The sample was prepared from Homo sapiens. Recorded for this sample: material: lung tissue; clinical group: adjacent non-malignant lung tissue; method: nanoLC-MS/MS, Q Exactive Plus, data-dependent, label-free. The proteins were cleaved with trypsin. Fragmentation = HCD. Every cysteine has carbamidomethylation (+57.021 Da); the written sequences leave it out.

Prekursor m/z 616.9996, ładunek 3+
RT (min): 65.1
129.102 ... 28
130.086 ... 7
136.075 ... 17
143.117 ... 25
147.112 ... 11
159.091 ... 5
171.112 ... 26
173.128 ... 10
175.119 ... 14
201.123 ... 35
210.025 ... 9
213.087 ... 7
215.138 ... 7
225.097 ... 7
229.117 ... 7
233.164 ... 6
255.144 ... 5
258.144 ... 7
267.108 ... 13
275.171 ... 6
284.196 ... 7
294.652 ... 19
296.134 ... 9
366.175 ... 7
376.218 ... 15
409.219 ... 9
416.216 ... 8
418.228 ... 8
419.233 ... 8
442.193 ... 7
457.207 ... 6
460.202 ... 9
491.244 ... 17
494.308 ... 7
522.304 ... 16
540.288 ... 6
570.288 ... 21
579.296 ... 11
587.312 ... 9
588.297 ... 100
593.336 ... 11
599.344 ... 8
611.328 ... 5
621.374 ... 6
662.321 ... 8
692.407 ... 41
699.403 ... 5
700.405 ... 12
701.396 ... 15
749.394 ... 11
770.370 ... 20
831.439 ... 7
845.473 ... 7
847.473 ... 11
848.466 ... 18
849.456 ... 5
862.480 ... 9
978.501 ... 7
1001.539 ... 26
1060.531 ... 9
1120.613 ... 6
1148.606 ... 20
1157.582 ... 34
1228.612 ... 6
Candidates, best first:
1) VALLSHAPPDFLPN(+0.98)TQK: almost certain, 99%
Formula: C85H133N21O25
Precursor mass error: -0.6 ppm
Explained intensity: 64%
Protein's organism: Homo sapiens
Stretches of unproven order: V1-A2, L4-H6, P9-D10
What each peak is: 129.102 y_1-H2O, 130.086 y_1-NH3, 143.117 a_2, 147.112 y_1, 171.112 b_2, 173.128 LS-CO internal, 201.123 LS internal, 213.087 PD internal, 225.097 SH internal, 258.144 y_2-NH3, 275.171 y_2, 284.196 b_3, 294.652 y_5++, 296.134 SHA internal, 376.218 y_3, 409.219 LSHA internal, 416.216 y_7-NH3++, 442.193 PN(+0.98)TQ internal, 457.207 PPDF internal, 491.244 y_4, 570.288 y_5-H2O, 579.296 y_10++, 588.297 y_5, 611.328 prec-NH3+++, 621.374 b_6, 692.407 b_7, 1001.539 b_10, 1060.531 y_9, 1120.613 a_11, 1148.606 b_11, 1157.582 y_10, 1228.612 y_11